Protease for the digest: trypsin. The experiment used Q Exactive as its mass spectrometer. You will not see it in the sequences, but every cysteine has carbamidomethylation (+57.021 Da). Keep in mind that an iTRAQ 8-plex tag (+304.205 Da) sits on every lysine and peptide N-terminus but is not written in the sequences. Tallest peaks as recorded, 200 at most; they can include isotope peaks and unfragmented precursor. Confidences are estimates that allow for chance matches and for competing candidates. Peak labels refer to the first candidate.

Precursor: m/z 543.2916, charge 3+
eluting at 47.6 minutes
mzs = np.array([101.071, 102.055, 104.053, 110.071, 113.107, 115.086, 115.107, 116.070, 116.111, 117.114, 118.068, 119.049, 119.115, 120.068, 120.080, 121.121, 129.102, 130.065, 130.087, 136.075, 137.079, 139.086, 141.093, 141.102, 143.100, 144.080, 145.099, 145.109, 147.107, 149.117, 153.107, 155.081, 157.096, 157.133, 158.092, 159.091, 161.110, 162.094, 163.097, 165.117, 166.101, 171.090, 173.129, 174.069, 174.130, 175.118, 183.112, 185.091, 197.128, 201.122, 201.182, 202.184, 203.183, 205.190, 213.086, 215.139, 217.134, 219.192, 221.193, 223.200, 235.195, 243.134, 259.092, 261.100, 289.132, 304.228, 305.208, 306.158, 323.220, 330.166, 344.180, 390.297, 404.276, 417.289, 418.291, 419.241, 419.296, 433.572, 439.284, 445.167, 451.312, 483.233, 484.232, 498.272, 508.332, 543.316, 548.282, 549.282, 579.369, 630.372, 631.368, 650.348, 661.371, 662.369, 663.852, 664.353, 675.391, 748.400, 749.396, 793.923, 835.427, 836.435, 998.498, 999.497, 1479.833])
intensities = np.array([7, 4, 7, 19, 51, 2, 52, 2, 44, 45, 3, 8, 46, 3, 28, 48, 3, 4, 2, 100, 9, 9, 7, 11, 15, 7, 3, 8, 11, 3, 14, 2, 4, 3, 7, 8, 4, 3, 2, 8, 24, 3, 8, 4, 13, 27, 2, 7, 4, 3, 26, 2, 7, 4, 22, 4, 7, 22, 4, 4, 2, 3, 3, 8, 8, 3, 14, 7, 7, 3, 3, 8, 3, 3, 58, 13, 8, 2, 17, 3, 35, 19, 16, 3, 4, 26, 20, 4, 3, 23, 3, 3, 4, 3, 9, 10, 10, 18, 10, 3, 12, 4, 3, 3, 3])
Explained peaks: immonium E at 102.055, immonium M at 104.053, tag reporter at 113.107, tag reporter at 115.107, tag reporter at 116.111, tag reporter at 117.114, tag reporter at 119.115, tag reporter at 121.121, immonium Y at 136.075, immonium Y 13C at 137.079, y1-17 at 158.092, y1 at 175.118, y2-17 at 289.132, intact tag at 305.208, y2 at 306.158, internal SIE at 330.166, a1 at 390.297, b1 at 418.291, y3 at 419.241, b1 13C at 419.296, y4 at 548.282, y4 13C at 549.282, b3 at 630.372, y5 at 661.371, y5 13C at 662.369, y6 at 748.400, y7 at 835.427, y7 13C at 836.435, y8 at 998.498, y8 13C at 999.497
Hits:
1) LPDYSSIEIMR	99%
Formula: C65[13C]7H118N17[15N]O22S | Calculated mass: 1626.8594 Da | Mass error: -3.9 ppm | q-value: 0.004 | Precursor neutral mass: 1626.853 Da